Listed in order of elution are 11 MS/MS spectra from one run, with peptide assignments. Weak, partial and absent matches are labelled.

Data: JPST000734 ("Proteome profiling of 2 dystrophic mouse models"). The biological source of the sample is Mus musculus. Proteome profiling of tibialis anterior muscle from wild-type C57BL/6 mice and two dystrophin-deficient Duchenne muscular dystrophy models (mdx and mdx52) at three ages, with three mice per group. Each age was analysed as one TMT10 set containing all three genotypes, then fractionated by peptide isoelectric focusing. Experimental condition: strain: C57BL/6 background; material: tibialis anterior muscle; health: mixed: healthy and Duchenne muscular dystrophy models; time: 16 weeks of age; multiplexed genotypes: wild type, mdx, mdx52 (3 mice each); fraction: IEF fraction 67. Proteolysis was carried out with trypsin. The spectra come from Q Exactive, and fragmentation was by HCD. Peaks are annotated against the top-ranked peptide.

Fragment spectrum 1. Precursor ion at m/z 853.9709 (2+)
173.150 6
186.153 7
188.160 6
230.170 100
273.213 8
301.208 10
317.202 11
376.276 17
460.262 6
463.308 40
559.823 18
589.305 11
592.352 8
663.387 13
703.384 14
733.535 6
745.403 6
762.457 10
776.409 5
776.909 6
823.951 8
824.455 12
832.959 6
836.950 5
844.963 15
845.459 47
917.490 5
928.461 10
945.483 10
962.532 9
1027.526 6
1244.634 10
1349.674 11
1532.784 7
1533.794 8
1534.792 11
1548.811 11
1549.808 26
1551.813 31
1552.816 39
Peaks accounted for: 230.170 whole tag | 317.202 b1 | 376.276 y1 | 460.262 b2 | 463.308 y2 | 559.823 y8++ | 589.305 b3 | 592.352 y3 | 663.387 y4 | 745.403 b4 | 762.457 y5 | 844.963 parent-H2O++ | 845.459 parent-NH3++ | 917.490 a6 | 928.461 b6-NH3 | 945.483 b6 | 962.532 y7 | 1027.526 b7-NH3 | 1244.634 b9
Peptide: (tmt)-SE(me)ERAEVAESK(tmt), 85%; alternatively (tmt)-SEE(me)RAEVAESK(tmt), 5%
The fragments leave the site open.
Protein's organism: Mus musculus
Order taken from the database: A5-E6

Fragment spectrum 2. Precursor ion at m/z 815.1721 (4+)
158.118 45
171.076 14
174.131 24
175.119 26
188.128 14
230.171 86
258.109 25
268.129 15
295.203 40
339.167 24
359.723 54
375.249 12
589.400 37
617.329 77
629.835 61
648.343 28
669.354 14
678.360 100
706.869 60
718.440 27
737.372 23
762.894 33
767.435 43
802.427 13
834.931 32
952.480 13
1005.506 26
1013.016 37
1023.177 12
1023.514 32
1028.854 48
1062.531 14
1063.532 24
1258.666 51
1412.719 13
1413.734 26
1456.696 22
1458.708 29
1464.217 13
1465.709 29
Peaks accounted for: nothing assigned
Peptide: no confident match

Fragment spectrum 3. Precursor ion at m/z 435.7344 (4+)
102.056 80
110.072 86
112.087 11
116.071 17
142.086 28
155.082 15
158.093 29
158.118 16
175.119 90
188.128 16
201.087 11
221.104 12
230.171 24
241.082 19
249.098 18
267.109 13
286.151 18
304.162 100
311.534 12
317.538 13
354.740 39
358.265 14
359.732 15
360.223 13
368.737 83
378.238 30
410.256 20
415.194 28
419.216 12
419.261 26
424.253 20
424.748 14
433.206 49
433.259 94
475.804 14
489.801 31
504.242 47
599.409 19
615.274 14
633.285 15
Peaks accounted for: 102.056 E immonium | 110.072 H immonium | 112.087 R-NH3 immonium | 158.093 y1-NH3 | 175.119 y1 | 201.087 internal EA | 230.171 whole tag | 249.098 internal HE-H2O | 267.109 internal HE | 286.151 y2-H2O | 304.162 y2 | 358.265 b1 | 359.732 b4-H2O++ | 360.223 b4-NH3++ | 368.737 b4++ | 415.194 y3-H2O | 424.253 b5-H2O++ | 424.748 b5-NH3++ | 433.206 y3 | 433.259 b5++ | 489.801 b6++ | 504.242 y4 | 599.409 b3 | 615.274 y5-H2O | 633.285 y5
Peptide: (tmt)-KIQHELEEAEER, 55%; alternatively K(tmt)IQHELEEAEER, 20%; alternatively K(tmt)LQHELEEAEER, 20%

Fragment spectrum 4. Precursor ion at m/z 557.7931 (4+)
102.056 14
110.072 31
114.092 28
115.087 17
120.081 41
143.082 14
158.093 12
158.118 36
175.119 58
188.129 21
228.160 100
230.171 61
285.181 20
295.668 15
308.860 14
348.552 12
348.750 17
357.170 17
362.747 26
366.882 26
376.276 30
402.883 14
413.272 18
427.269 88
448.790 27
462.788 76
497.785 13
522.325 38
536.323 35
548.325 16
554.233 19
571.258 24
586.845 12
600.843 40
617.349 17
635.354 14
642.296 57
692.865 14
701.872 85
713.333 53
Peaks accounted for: 102.056 E immonium | 110.072 H immonium | 115.087 internal AA-CO | 120.081 F immonium | 143.082 internal AA | 158.093 y1-NH3 | 175.119 y1 | 230.171 whole tag | 285.181 b3+++ | 308.860 b4+++ | 357.170 y6++ | 362.747 b2++ | 427.269 b3++ | 462.788 b4++ | 536.323 b5++ | 554.233 y4-NH3 | 571.258 y4 | 600.843 b6++ | 635.354 b7-H2O++ | 642.296 y5 | 692.865 b8-H2O++ | 701.872 b8++ | 713.333 y6
Peptide: (tmt)-K(tmt)HEAFESDLAAH(ox)QDR, 70%

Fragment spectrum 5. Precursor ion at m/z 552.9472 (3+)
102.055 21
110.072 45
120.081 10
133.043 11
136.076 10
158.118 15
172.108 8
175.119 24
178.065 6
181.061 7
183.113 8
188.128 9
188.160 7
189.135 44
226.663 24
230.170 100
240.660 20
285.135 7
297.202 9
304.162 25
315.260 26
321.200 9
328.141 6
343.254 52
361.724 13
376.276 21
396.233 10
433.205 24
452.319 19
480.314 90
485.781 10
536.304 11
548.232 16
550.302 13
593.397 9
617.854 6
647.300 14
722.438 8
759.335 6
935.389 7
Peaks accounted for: 102.055 E immonium | 110.072 H immonium | 133.043 C(cam) immonium | 172.108 y1-NH3 | 189.135 y1 | 230.170 whole tag | 240.660 b2++ | 297.202 b3++ | 304.162 y2 | 315.260 a1 | 343.254 b1 | 361.724 b4++ | 433.205 y3 | 452.319 a2 | 480.314 b2 | 548.232 y4 | 593.397 b3 | 647.300 y5 | 722.438 b4 | 935.389 y7
Peptide: (tmt)-IHLEC(cam)QVDEDR(me), 65%; alternatively (tmt)-IHLEC(cam)QVDED(me)R, 20%
The fragments leave the site open.
Protein's organism: Mus musculus

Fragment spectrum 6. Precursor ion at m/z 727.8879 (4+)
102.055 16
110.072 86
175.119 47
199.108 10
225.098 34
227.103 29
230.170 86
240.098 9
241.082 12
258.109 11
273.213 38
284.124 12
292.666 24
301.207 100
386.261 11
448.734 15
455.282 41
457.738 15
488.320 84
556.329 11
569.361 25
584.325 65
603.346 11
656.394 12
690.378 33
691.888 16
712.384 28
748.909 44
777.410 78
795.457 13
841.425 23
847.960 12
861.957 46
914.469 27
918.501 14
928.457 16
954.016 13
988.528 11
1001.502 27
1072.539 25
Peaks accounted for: 102.055 E immonium | 110.072 H immonium | 175.119 y1 | 199.108 internal PE-CO | 225.098 internal SH | 227.103 internal PE | 230.170 whole tag | 240.098 internal EQ-H2O | 258.109 internal EQ | 273.213 a1 | 284.124 internal PGE | 301.207 b1 | 448.734 y8-H2O++ | 455.282 b3 | 457.738 y8++ | 488.320 y4 | 556.329 a4 | 569.361 internal PK(tmt)N | 584.325 b4 | 603.346 y5 | 656.394 internal SPK(tmt)N | 690.378 y6 | 691.888 b9++ | 712.384 b5 | 748.909 b10++ | 777.410 y7 | 795.457 internal PK(tmt)NPE | 841.425 b6 | 861.957 b12++ | 914.469 y8 | 918.501 b13++ | 928.457 b7 | 954.016 b14++ | 988.528 b15-H2O++ | 1001.502 y9 | 1072.539 y10
Peptide: (tmt)-APGEQESPK(tmt)NPEIASHSSDSLLR isolated at M+1, 99%
Protein's organism: Mus musculus
Order taken from the database: P2-G3, P8-K9, P11-E12, S20-L22

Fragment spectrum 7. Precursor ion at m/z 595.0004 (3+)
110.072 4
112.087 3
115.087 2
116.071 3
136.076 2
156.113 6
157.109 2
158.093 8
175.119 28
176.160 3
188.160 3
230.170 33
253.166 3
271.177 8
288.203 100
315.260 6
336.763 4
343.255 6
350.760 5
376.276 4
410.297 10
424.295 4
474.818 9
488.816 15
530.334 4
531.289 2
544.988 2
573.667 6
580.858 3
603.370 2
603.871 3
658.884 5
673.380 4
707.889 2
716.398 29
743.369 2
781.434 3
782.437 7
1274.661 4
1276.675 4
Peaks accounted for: 112.087 R-NH3 immonium | 157.109 y1-H2O | 158.093 y1-NH3 | 175.119 y1 | 230.170 whole tag | 271.177 y2-NH3 | 288.203 y2 | 315.260 a1 | 343.255 b1 | 350.760 b2++ | 424.295 b3++ | 488.816 b4++ | 531.289 y4 | 573.667 parent-CH4SO+++ | 743.369 y6-CH4SO
Peptide: (tmt)-IK(tmt)FEM(ox)EQN(deam)LR, 99%
Protein's organism: Homo sapiens
Order taken from the database: M5-E6, Q7-N8

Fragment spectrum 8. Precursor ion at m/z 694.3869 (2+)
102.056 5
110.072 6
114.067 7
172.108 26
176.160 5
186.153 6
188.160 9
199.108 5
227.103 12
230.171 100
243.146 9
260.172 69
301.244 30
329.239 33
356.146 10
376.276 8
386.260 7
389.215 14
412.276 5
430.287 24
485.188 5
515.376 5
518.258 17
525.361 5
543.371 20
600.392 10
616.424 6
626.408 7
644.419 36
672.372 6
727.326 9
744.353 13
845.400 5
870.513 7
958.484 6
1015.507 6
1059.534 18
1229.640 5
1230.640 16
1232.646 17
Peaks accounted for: 102.056 E immonium | 172.108 y1-NH3 | 199.108 internal TP | 227.103 internal PE | 230.171 whole tag | 243.146 y2-NH3 | 260.172 y2 | 301.244 a1 | 329.239 b1 | 356.146 internal PEE | 389.215 y3 | 412.276 b2-H2O | 430.287 b2 | 485.188 internal PEEE | 515.376 a3 | 518.258 y4 | 525.361 b3-H2O | 543.371 b3 | 616.424 a4 | 626.408 b4-H2O | 644.419 b4 | 727.326 y6-NH3 | 744.353 y6 | 845.400 y7 | 870.513 b6 | 958.484 y8 | 1059.534 y9
Peptide: (tmt)-VTLTPEEEAR(me), 85%
Protein's organism: Mus musculus
Order taken from the database: P5-E6, A9-R10

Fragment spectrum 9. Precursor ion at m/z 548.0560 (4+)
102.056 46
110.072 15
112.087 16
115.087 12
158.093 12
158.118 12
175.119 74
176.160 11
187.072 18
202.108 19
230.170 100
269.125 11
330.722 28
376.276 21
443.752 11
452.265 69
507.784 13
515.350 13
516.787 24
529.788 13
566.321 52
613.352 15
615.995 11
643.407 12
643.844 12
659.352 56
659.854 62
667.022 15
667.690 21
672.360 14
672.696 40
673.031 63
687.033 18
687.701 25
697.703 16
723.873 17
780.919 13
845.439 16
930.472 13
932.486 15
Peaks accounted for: nothing assigned
Peptide: unidentified

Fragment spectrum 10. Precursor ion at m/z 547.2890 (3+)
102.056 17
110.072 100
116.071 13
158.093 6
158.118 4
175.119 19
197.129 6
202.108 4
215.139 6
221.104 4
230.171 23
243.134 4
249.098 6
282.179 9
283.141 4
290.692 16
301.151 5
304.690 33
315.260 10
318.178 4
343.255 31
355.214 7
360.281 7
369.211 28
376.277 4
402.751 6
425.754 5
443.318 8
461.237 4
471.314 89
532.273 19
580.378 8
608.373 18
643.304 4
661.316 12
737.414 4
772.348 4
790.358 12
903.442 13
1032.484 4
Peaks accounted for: 102.056 E immonium | 110.072 H immonium | 158.093 y1-NH3 | 175.119 y1 | 215.139 internal EL-CO | 230.171 whole tag | 243.134 internal EL | 301.151 y2-NH3 | 304.690 b3++ | 315.260 a1 | 318.178 y2 | 343.255 b1 | 369.211 b4++ | 425.754 b5++ | 443.318 a2 | 461.237 y3 | 471.314 b2 | 532.273 y4 | 580.378 a3 | 608.373 b3 | 643.304 y5-H2O | 661.316 y5 | 737.414 b4 | 772.348 y6-H2O | 790.358 y6 | 903.442 y7 | 1032.484 y8
Peptide: (tmt)-IQHELEEAE(me)E(me)R, 45%; alternatively (tmt)-LQHELEEAE(me)E(me)R, 45%
The sequence fits with Ile and with Leu.

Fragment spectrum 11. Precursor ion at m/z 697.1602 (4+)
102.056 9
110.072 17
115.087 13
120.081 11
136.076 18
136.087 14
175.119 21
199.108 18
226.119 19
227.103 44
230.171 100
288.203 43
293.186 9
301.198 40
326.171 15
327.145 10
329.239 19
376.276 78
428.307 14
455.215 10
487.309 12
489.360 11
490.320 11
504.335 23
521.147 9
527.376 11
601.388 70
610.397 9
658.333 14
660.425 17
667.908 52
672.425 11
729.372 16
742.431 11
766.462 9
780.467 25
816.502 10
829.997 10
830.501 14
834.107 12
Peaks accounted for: 102.056 E immonium | 136.076 Y immonium | 199.108 internal PE-CO | 226.119 internal PQ | 227.103 internal PE | 230.171 whole tag | 301.198 y3++ | 326.171 internal VPE | 329.239 b1 | 376.276 y1 | 428.307 b2 | 455.215 internal PEVE | 487.309 y2-NH3 | 504.335 y2 | 527.376 b3 | 601.388 y3 | 610.397 b7++ | 667.908 b8++ | 672.425 y4 | 780.467 b10++ | 829.997 b11++ | 830.501 b11++ M+1
Peptide: (tmt)-VVVTAYK(tmt)DPQVPEVEAPQK(tmt) isolated at M+1, 99%
Protein's organism: Mus musculus
Order taken from the database: T4-K7, P9-Q10, P12-E15